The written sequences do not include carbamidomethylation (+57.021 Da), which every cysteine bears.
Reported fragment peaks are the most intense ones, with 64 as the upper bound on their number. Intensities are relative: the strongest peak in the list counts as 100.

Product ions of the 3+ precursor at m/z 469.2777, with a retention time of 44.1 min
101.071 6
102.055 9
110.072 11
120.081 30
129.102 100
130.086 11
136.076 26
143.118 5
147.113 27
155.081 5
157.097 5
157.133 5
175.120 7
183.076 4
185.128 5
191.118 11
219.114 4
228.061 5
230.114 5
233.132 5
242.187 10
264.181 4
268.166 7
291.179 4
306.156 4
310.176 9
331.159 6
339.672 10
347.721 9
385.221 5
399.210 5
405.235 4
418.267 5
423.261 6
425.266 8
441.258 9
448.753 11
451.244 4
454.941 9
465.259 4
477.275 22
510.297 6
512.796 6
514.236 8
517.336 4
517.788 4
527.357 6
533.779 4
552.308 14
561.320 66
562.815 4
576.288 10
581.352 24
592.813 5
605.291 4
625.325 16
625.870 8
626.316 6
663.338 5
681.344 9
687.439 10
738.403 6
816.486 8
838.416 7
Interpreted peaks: 129.102 -> a1, 561.320 -> y11++, 147.113 -> y1, 477.275 -> y9++, 130.086 -> y1-NH3, 110.072 -> imm H, 687.439 -> y7, 102.055 -> imm E, 816.486 -> y8, 268.166 -> b2-NH3, 512.796 -> y10++, 418.267 -> y4, 157.097 -> b1, 517.336 -> y5, 306.156 -> internal-PAH
Suggested sequence: (carb)-LKPAHEGLVATVK
Estimated confidence: 0.99
Modified residues: carbamylation on the N-terminus
Molecular formula: C63H108N18O18
Calculated mass: 1404.8089 Da
Cleavages seen: 9 of 12
From protein: Nuclear receptor corepressor 2 (NCOR2, Q9Y618)
Location: 1407-1419

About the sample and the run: The sample analysed here came from Homo sapiens. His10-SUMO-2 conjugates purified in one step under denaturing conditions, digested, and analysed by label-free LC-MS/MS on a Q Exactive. Sample details: strain: U2OS; treatment: untreated; time: 0 h; extract: His10-SUMO-2 conjugate purification (denaturing). Proteolytic enzyme: trypsin. The experiment used HCD for fragmentation.